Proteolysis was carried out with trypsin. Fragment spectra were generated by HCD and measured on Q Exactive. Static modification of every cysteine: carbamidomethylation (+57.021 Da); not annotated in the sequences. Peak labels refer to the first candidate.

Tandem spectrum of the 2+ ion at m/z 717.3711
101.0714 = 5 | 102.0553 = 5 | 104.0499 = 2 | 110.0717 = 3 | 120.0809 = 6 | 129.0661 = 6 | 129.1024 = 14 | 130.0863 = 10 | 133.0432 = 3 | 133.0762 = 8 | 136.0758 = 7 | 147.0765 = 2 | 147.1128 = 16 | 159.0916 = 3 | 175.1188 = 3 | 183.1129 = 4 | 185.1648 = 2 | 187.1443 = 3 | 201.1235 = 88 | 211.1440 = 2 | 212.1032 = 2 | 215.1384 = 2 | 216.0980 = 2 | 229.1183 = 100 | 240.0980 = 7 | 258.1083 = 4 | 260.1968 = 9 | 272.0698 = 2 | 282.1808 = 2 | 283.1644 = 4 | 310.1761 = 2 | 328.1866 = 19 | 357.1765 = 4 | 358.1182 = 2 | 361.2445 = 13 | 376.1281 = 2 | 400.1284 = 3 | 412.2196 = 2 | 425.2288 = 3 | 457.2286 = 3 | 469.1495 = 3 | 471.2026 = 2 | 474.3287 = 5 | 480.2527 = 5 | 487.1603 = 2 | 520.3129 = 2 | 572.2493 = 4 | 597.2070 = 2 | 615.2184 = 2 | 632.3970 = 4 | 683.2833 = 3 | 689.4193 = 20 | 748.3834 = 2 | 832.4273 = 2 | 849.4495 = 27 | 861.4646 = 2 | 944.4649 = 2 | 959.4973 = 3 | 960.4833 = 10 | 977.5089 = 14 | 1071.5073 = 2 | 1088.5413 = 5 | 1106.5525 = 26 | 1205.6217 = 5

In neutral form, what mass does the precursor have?
1432.728 Da, found by subtracting 1.00728 from the m/z and multiplying the difference by 2.

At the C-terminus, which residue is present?
Lysine, written K.

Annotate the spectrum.
y1 +K 147.1128, y2 +I 260.1968, y3 +T 361.2445, y4 +L 474.3287, y6 +GT 632.3970, y7 +G 689.4193, y8 +C 849.4495, y8(2+) 425.2288, y9 +Q 977.5089, y10 +E 1106.5525, y11 +V 1205.6217, b2 +DL 229.1183, b3 +V 328.1866, b4 +E 457.2286, y1-H2O 129.1024, y1-NH3 130.0863, y8-NH3 832.4273, y9-H2O 959.4973, y9-NH3 960.4833, y9-H2O(2+) 480.2527, y10-H2O 1088.5413, b3-H2O 310.1761, a2 201.1235, internal TL-CO 187.1443, internal TL 215.1384, internal GGT 216.0980, internal EQ-H2O 240.0980, internal EQ 258.1083, internal VEQ 357.1765, internal CGGT 376.1281, imm. Q 101.0714, imm. E 102.0553, imm. C(cam) 133.0432

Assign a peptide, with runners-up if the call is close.
1. DLVEQCGGTLTIK (99%)